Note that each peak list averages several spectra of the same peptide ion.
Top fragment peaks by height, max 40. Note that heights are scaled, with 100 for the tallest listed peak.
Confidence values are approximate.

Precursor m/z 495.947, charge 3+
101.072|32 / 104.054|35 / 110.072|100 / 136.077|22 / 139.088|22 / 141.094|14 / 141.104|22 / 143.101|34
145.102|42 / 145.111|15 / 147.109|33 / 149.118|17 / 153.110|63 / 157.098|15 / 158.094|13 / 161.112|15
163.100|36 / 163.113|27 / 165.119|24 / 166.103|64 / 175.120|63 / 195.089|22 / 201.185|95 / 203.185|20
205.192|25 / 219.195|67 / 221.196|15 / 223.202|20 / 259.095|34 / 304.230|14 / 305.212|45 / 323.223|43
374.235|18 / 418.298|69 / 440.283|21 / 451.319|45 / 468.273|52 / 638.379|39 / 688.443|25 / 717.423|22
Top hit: (+304.21)-LQGNMGIGHVR 99%
PTMs: an iTRAQ 8-plex tag on the N-terminus; Calculated mass: 1484.8189 Da; Bonds covered: 5 of 10; Order not fixed by the main ion series: Q2-N4, G6-I7, G8-V10
Fragment matches: 101.072 (Q immonium), 104.054 (M immonium), 110.072 (H immonium), 158.094 (y1-NH3), 175.120 (y1), 305.212 (intact tag), 418.298 (b1), 468.273 (y4), 638.379 (y6), 717.423 (b4)

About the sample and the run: The sample was taken from Escherichia coli. The peptide ions were fragmented by HCD.